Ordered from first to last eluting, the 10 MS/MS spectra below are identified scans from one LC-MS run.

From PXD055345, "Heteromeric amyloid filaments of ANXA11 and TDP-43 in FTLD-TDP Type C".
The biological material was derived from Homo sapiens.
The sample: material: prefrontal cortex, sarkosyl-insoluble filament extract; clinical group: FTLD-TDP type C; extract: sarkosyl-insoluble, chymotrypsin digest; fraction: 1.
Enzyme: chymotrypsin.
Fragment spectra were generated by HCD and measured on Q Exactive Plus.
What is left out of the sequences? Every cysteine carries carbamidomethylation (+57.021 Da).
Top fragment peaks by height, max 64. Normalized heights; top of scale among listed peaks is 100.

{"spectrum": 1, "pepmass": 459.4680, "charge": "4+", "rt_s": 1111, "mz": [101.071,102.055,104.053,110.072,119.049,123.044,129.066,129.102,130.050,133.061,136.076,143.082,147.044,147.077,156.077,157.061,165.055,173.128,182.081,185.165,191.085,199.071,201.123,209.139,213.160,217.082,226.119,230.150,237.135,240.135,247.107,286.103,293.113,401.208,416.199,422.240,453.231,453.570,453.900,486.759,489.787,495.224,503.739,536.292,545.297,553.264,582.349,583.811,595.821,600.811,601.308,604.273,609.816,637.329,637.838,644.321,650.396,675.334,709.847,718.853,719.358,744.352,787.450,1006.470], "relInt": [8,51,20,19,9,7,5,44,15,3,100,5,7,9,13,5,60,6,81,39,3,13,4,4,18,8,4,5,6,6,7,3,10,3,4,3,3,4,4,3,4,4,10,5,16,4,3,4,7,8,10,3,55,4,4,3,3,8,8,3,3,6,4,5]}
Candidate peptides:
* LVTKAHHSSQEMSSEY via the M+1 peak (near certain)
Assignments:
* 136.076 = Imm-Y
* 182.081 = y1
* 609.816 = b11^2
* 102.055 = Imm-E
* 185.165 = a2
* 104.053 = Imm-M
* 110.072 = Imm-H
* 213.160 = b2
* 545.297 = b10^2
* 199.071 = SE-18 internal
* 601.308 = b11-17^2
* 293.113 = y2-18
* 675.334 = b12^2
* 217.082 = SE internal
* 600.811 = b11-18^2
* 709.847 = b13-18^2
* 101.071 = Imm-Q
* 173.128 = VT-28 internal
* 536.292 = b10-18^2
* 230.150 = TK internal
* 201.123 = VT internal
* 787.450 = b7
* 719.358 = b13^2 isotope
* 718.853 = b13^2
* 650.396 = b6

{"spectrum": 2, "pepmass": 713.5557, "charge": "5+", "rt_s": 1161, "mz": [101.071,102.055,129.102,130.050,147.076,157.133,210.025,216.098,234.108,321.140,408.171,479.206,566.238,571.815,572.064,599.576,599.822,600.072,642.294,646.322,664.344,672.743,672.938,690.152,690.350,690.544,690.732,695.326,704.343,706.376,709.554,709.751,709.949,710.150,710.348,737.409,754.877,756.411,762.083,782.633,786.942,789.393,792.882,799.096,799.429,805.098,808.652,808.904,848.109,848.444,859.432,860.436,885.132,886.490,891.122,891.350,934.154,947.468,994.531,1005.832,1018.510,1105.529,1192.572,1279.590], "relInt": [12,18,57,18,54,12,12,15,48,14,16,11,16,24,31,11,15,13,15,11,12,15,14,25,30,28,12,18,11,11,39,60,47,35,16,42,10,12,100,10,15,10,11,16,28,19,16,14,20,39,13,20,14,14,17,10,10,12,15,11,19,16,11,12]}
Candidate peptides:
* DSKSQSEEQEEPAKTDQAVSKDRNAEEKKRL via the M+3 peak (very likely)
Assignments:
* 762.083 = y20^3
* 709.751 = precursor-17^5 isotope
* 709.949 = precursor-17^5 2nd isotope
* 737.409 = y12^2
* 709.554 = precursor-17^5
* 848.444 = y22^3 isotope
* 710.150 = precursor-17^5 3rd isotope
* 848.109 = y22^3
* 805.098 = y21^3
* 102.055 = Imm-E
* 994.531 = y17^2
* 786.942 = y13^2
* 886.490 = y15^2
* 101.071 = Imm-Q
* 1005.832 = y26^3

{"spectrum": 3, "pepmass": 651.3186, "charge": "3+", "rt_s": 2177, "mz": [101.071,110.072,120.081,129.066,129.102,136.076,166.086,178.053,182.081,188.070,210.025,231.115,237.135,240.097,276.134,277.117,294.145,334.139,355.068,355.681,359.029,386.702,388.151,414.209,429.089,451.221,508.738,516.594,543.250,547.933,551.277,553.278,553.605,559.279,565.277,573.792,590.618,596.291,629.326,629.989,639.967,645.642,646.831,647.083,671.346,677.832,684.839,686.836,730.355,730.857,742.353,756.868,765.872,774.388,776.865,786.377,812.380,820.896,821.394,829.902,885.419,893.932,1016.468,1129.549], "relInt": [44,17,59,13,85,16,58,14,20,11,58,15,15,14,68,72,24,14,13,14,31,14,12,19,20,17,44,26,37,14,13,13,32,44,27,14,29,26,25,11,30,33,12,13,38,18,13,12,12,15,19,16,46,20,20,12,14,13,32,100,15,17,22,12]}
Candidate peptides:
* GRAEEKTEDLKN[+0.9840]SAQQF (near certain)
Assignments:
* 829.902 = b15^2
* 277.117 = y2-17
* 276.134 = y2-18
* 120.081 = Imm-F
* 166.086 = y1
* 765.872 = b14^2
* 508.738 = b9^2
* 101.071 = Imm-Q
* 671.346 = b6
* 543.250 = b5
* 645.642 = precursor-17^3
* 821.394 = b15-17^2
* 565.277 = b10^2
* 629.326 = b11^2
* 294.145 = y2
* 1016.468 = b9
* 414.209 = b4
* 677.832 = b12-18^2
* 451.221 = b8^2
* 893.932 = b16^2
* 756.868 = b14-18^2
* 730.857 = b13^2 isotope
* 885.419 = b16-17^2
* 386.702 = b7^2
* 820.896 = b15-18^2
* 686.836 = b12^2
* 730.355 = b13^2
* 1129.549 = b10

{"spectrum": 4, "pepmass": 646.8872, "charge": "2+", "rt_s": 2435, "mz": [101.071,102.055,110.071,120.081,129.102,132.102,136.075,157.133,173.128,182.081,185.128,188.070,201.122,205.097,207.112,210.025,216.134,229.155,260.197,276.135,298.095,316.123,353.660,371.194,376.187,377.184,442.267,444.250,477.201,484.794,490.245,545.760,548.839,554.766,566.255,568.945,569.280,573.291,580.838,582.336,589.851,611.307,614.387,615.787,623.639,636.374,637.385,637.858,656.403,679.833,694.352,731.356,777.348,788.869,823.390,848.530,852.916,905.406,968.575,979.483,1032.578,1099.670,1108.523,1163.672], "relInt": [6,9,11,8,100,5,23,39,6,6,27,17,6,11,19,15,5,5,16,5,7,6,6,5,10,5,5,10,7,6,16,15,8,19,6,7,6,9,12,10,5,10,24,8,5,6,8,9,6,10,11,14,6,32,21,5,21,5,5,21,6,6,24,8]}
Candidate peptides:
* KSLDLVTM[+15.9949]KKL via the M+1 peak (very likely)
Assignments:
* 614.387 = precursor-64^2
* 260.197 = y2
* 580.838 = b10^2
* 444.250 = b4
* 582.336 = y10^2
* 637.385 = precursor-18^2
* 1163.672 = y10
* 636.374 = y5
* 656.403 = b6
* 1099.670 = y10-64
* 1032.578 = b9
* 848.530 = y7
* 968.575 = b9-64
* 132.102 = y1
* 216.134 = b2

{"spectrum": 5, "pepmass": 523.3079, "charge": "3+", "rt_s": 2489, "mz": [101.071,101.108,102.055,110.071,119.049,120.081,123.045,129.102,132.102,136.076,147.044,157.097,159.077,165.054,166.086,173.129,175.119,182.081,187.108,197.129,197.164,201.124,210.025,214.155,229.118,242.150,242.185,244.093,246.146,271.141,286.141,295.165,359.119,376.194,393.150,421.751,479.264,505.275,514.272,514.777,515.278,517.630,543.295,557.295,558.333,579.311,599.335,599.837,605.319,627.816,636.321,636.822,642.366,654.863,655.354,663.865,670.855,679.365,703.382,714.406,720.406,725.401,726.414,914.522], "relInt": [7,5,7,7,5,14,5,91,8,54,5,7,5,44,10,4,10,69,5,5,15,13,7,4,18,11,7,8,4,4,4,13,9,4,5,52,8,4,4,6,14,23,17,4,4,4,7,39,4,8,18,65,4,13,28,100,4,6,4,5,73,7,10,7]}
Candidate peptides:
* KIQLQDAGRIAAQR (near certain)
Assignments:
* 663.865 = y12^2
* 720.406 = y13^2
* 421.751 = y8^2
* 599.837 = y11^2
* 655.354 = y12-17^2
* 517.630 = precursor-17^3
* 543.295 = y10^2
* 654.863 = y12-18^2
* 175.119 = y1
* 726.414 = b6
* 244.093 = DAG internal
* 479.264 = y9^2
* 242.185 = b2
* 101.071 = Imm-Q
* 101.108 = a1
* 271.141 = AAQ internal
* 558.333 = y5

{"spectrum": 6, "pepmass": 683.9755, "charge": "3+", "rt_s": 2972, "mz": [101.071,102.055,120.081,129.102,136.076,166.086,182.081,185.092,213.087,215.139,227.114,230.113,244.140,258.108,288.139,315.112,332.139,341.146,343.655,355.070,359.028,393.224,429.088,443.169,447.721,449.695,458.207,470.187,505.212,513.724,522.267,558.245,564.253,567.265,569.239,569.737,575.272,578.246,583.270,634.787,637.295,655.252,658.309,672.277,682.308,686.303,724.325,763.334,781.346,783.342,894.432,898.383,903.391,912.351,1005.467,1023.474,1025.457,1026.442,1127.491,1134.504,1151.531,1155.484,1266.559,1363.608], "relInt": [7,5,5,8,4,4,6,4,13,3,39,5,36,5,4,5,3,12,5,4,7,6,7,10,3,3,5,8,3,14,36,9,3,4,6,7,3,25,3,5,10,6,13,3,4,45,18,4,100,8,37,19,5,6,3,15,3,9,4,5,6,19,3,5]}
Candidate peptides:
* SRPGCQPDQELGSDERAF via the M+1 peak (near certain)
Assignments:
* 781.346 = y7
* 686.303 = b6
* 227.114 = b2-17
* 894.432 = y8
* 244.140 = b2
* 522.267 = y4
* 578.246 = b10^2
* 1155.484 = b10
* 898.383 = b8
* 724.325 = y6
* 1023.474 = y9
* 513.724 = b9^2
* 213.087 = PD internal
* 658.309 = a6
* 341.146 = QPD internal
* 443.169 = PGCQ internal
* 637.295 = y5
* 558.245 = b5
* 1026.442 = b9
* 470.187 = PDQE internal
* 101.071 = Imm-Q
* 569.737 = b10-17^2
* 655.252 = PGCQPD internal
* 569.239 = b10-18^2
* 393.224 = y3
* 1151.531 = y10
* 634.787 = b11^2
* 903.391 = y16^2
* 258.108 = QE internal
* 343.655 = b6^2
* 315.112 = PGC internal
* 1134.504 = y10-17
* 102.055 = Imm-E
* 1363.608 = y12
* 230.113 = QE-28 internal
* 120.081 = Imm-F
* 185.092 = PD-28 internal
* 166.086 = y1
* 682.308 = y12^2
* 763.334 = y7-18
* 1127.491 = a10
* 567.265 = y10-18^2
* 449.695 = b8^2
* 447.721 = y8^2
* 1005.467 = y9-18
* 1266.559 = y11
* 583.270 = PDQEL internal
* 505.212 = b9-17^2

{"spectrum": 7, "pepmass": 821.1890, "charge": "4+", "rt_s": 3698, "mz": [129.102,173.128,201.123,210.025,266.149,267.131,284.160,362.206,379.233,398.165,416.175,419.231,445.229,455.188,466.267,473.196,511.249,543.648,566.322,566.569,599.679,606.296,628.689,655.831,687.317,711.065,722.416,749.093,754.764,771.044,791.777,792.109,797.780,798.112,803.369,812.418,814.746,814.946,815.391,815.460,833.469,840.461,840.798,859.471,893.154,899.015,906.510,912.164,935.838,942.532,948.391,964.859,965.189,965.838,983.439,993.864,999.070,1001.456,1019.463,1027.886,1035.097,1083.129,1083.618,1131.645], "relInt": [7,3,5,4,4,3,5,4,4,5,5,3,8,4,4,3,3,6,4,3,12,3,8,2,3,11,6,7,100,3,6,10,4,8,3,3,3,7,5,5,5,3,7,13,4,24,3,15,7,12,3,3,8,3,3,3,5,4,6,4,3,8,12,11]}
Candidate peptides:
* ISTSSAGTGGAEPPALSPAPASPARPVSPAPGRRL via the M+1 peak (very likely)
Assignments:
* 754.764 = y23^3
* 899.015 = y18^2
* 912.164 = y29^3
* 859.471 = y27^3
* 942.532 = y19^2
* 599.679 = y18^3
* 1131.645 = y23^2
* 628.689 = y19^3
* 798.112 = y24^3 isotope
* 965.189 = y31^3 isotope
* 840.798 = y26^3 isotope
* 935.838 = y30^3
* 722.416 = y22^3
* 1019.463 = b12
* 543.648 = y16^3
* 201.123 = b2
* 999.070 = y20^2
* 284.160 = b3-18
* 266.149 = PPA internal
* 1001.456 = b12-18
* 893.154 = y28^3
* 466.267 = PPALS internal
* 379.233 = PPAL internal
* 797.780 = y24^3
* 964.859 = y31^3
* 993.864 = y32^3
* 840.461 = y26^3
* 173.128 = a2

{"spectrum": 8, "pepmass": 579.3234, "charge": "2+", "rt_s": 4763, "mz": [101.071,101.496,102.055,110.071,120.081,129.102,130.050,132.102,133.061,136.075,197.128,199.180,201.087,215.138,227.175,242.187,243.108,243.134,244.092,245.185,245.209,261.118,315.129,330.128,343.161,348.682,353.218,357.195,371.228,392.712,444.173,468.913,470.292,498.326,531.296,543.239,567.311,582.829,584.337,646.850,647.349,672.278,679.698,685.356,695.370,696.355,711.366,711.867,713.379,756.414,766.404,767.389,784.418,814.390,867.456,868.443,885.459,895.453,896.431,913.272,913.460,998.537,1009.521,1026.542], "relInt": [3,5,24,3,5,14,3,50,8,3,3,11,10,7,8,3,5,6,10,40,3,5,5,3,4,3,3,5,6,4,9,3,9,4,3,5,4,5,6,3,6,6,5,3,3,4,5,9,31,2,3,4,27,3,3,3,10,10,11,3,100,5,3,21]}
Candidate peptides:
* KLEVNEAELL (near certain)
Assignments:
* 913.460 = b8
* 132.102 = y1
* 245.185 = y2
* 713.379 = b6
* 784.418 = b7
* 102.055 = Imm-E
* 1026.542 = b9
* 896.431 = b8-17
* 885.459 = a8
* 201.087 = EA internal
* 244.092 = NE internal
* 895.453 = b8-18
* 444.173 = NEAE internal
* 470.292 = b4
* 227.175 = y2-18
* 215.138 = LE-28 internal
* 371.228 = b3
* 584.337 = b5
* 243.134 = LE internal
* 357.195 = b6^2
* 315.129 = NEA internal
* 767.389 = b7-17
* 392.712 = b7^2
* 343.161 = EVN internal
* 567.311 = b5-17
* 696.355 = b6-17
* 1009.521 = b9-17
* 766.404 = b7-18
* 353.218 = b3-18
* 242.187 = b2
* 330.128 = EAE internal
* 695.370 = b6-18
* 348.682 = b6-17^2

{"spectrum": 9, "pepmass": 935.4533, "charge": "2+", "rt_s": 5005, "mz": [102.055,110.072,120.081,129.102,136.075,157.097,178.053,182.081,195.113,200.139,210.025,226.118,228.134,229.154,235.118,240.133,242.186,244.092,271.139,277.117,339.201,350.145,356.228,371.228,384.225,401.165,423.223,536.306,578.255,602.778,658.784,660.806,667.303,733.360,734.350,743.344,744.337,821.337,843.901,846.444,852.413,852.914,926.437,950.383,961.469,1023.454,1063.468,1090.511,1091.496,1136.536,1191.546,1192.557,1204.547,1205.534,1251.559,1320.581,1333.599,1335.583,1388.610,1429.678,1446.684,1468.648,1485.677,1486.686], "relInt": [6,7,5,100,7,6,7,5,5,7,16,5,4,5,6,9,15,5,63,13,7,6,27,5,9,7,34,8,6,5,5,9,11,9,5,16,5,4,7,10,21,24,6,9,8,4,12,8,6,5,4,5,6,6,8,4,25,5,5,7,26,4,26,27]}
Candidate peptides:
* VGNLPHDIDENELKEF via the M+1 peak (near certain)
Assignments:
* 129.102 = a2
* 271.139 = b3
* 423.223 = y3
* 1486.686 = y12 isotope
* 356.228 = a4
* 1485.677 = y12
* 1446.684 = b13
* 1333.599 = b12
* 852.914 = b15^2 isotope
* 852.413 = b15^2
* 743.344 = y12^2
* 242.186 = LK internal
* 277.117 = y2-18
* 667.303 = b12^2
* 846.444 = b8
* 384.225 = b4
* 733.360 = b7
* 1090.511 = b10
* 961.469 = b9
* 1251.559 = y10
* 536.306 = y4
* 843.901 = b15-17^2
* 110.072 = Imm-H
* 200.139 = NL-28 internal
* 350.145 = PHD internal
* 235.118 = PH internal
* 102.055 = Imm-E
* 578.255 = PHDID internal
* 157.097 = b2
* 1204.547 = b11
* 926.437 = precursor-17^2
* 602.778 = b11^2
* 658.784 = b12-17^2
* 371.228 = ELK internal
* 244.092 = EN internal
* 1136.536 = y9
* 120.081 = Imm-F
* 228.134 = NL internal
* 1468.648 = y12-17
* 1023.454 = y8

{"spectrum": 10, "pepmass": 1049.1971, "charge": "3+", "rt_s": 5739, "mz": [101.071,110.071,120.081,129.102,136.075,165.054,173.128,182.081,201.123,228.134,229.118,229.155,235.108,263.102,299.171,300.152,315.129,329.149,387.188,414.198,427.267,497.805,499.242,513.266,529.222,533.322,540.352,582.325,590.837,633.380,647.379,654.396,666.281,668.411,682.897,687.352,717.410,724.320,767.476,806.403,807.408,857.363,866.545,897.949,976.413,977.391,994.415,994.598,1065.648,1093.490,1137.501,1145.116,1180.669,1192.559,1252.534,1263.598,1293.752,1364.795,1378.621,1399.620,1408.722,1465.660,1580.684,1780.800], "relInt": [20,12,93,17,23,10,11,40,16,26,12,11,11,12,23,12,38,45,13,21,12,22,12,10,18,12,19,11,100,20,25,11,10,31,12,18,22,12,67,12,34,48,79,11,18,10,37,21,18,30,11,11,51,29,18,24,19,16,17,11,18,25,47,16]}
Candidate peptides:
* LGQKLQVVQADIASIDSDAVVHPTNTDFY via the M+1 peak (near certain)
Assignments:
* 590.837 = b11^2
* 120.081 = Imm-F
* 866.545 = b8
* 767.476 = b7
* 1180.669 = b11
* 857.363 = y7
* 1580.684 = y14
* 329.149 = y2
* 182.081 = y1
* 315.129 = QAD internal
* 994.415 = y8
* 668.411 = b6
* 1093.490 = y9
* 1192.559 = y10
* 228.134 = QV internal
* 647.379 = b12^2
* 1465.660 = y13
* 1263.598 = y11
* 136.075 = Imm-Y
* 299.171 = b3
* 497.805 = b9^2
* 717.410 = b14-18^2
* 414.198 = VQAD internal
* 994.598 = b9
* 101.071 = Imm-Q
* 540.352 = b5
* 1293.752 = b12
* 976.413 = y8-18
* 1065.648 = b10
* 529.222 = PTNTD internal
* 1408.722 = b27^2
* 1378.621 = y12
* 1780.800 = y16
* 201.123 = SI internal
* 1364.795 = b13
* 387.188 = DIAS internal
* 682.897 = b13^2
* 110.071 = Imm-H
* 724.320 = y13-18^2
* 229.118 = DI internal
* 533.322 = b10^2
* 263.102 = DF internal
* 427.267 = b4
* 235.108 = DF-28 internal
* 173.128 = SI-28 internal
* 582.325 = b11-17^2
* 977.391 = y8-17